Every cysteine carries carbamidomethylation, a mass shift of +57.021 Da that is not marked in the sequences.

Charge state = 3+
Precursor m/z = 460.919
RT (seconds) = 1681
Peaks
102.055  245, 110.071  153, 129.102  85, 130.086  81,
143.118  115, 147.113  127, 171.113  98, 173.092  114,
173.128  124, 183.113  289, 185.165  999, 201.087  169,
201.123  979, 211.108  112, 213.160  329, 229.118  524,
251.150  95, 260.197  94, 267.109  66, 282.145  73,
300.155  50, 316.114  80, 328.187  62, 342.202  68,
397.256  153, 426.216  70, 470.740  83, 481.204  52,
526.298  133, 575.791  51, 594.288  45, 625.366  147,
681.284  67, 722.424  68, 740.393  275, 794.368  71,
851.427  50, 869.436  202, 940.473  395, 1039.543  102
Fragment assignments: 147.113 -> y1 +K | 260.197 -> y2 +L | 397.256 -> y3 +H | 526.298 -> y4 +E | 625.366 -> y5 +V | 740.393 -> y6 +D | 869.436 -> y7 +E | 940.473 -> y8 +A | 470.740 -> y8²⁺ | 1039.543 -> y9 +V | 213.160 -> b2 +IV | 342.202 -> b3 +E | 129.102 -> y1-H2O | 130.086 -> y1-NH3 | 851.427 -> y7-H2O | 426.216 -> y7-H2O²⁺ | 575.791 -> y10-H2O²⁺ | 185.165 -> a2 | 143.118 -> VA-CO internal | 171.113 -> VA internal | 173.092 -> AE-CO internal | 201.087 -> AE internal | 201.123 -> VE-CO internal | 211.108 -> VE-H2O internal | 229.118 -> VE internal | 251.150 -> HL internal | 267.109 -> EH internal | 282.145 -> EVA-H2O internal | 300.155 -> EVA internal | 316.114 -> AED internal | 328.187 -> VEV internal | 481.204 -> DVEH internal | 102.055 -> Imm-E | 110.071 -> Imm-H
Interpretation: IVEVAEDVEHLK
Conf.: 99%
Mods: none
Elemental formula: C61H101N15O21
Monoisotopic mass: 1379.7296 Da
Explained intensity: 91%
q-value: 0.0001
Organism: Acetivibrio thermocellus
Precursor neutral mass: 1379.735 Da
Residues whose order the peaks leave open: I1-V2

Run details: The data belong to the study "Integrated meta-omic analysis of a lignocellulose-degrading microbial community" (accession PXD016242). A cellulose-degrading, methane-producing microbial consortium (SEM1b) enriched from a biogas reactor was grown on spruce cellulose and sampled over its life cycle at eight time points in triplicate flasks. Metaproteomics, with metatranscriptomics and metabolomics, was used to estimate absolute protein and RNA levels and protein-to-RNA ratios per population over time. Experimental condition: organism: SEM1b microbial consortium (Ruminiclostridium thermocellum, Coprothermobacter proteolyticus, Methanothermobacter thermautotrophicus and others); material: cells from culture; medium: spruce cellulose medium; time: 23 h. Digestion: trypsin. Instrument: Q Exactive; fragmentation: HCD.